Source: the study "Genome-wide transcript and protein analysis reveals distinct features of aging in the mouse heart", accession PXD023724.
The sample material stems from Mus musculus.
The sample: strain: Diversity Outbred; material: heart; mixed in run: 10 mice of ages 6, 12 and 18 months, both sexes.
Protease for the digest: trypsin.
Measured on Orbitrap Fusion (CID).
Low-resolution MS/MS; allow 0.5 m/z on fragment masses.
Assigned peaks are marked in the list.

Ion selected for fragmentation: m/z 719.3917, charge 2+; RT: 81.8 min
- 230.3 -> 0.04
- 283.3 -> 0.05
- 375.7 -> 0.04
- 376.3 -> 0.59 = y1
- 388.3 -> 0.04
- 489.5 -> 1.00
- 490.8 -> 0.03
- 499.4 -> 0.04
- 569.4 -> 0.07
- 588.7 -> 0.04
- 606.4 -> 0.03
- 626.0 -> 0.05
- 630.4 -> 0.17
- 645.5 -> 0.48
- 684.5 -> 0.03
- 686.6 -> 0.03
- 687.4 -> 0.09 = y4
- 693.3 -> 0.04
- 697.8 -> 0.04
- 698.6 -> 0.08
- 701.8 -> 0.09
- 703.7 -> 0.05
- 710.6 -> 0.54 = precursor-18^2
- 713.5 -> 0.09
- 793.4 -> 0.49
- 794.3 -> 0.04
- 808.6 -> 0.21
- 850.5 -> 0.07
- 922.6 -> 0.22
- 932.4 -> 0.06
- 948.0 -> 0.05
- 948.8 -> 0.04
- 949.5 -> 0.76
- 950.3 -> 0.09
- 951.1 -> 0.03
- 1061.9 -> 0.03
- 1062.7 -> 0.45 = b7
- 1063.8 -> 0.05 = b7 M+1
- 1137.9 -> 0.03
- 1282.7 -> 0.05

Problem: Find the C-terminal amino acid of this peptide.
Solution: Lysine, symbol K.

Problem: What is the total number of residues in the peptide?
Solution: 8 residues.

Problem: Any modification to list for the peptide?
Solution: Yes. To be listed: a TMT 6/10/11-plex tag on the N-terminus, oxidation on M1 and a TMT 6/10/11-plex tag on K8.

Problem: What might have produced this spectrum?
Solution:
- [+229.1629]-M[+15.9949]NPYVPDK[+229.1629] | 0.99

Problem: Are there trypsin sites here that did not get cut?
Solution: No, none.

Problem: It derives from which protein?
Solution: Echinoderm microtubule-associated protein-like 5 (Eml5, Q8BQM8), residues 824 to 831.

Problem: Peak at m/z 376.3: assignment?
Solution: What appears at m/z 376.3 is y1, namely the last residue (K), charge 1+.

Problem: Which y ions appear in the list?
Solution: y1 and y4.